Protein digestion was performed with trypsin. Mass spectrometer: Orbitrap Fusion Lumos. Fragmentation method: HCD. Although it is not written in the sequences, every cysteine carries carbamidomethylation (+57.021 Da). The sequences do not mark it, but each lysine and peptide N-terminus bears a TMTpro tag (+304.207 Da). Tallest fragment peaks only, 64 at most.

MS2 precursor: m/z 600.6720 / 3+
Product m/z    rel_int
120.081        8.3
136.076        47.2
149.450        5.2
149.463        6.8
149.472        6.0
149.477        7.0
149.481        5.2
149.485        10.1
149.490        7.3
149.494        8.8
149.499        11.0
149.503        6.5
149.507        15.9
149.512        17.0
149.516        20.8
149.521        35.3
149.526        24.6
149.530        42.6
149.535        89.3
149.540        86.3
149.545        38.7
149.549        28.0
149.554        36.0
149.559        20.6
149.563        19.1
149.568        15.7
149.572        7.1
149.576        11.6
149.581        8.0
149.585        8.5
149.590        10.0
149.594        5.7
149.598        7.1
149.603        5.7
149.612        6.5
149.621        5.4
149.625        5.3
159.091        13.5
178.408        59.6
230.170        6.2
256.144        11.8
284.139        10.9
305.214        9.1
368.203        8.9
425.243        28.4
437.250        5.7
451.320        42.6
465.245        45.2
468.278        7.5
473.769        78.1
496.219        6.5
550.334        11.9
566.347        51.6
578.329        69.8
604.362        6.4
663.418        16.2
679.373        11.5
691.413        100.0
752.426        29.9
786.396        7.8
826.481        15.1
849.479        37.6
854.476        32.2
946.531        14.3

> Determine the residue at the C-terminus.
K, that is, lysine.

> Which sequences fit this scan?
CLLYPPWDK (0.99)

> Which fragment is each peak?
- 451.320: y1
- 566.347: y2
- 752.426: y3
- 849.479: y4
- 425.243: y4^2
- 946.531: y5
- 473.769: y5^2
- 465.245: b1
- 578.329: b2
- 691.413: b3
- 854.476: b4
- 368.203: y3-17^2
- 437.250: a1
- 550.334: a2
- 663.418: a3
- 826.481: a4
- 256.144: int(PW-28)
- 284.139: int(PW)
- 496.219: int(PPWD)
- 136.076: immonium Y
- 159.091: immonium W
- 305.214: cleaved tag

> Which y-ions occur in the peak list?
y1, y2, y3, y4 and y5.

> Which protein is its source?
Prothrombin (F2, P00734), residues 407 to 415 (shared; other genes: 1).

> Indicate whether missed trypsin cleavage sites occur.
There are none.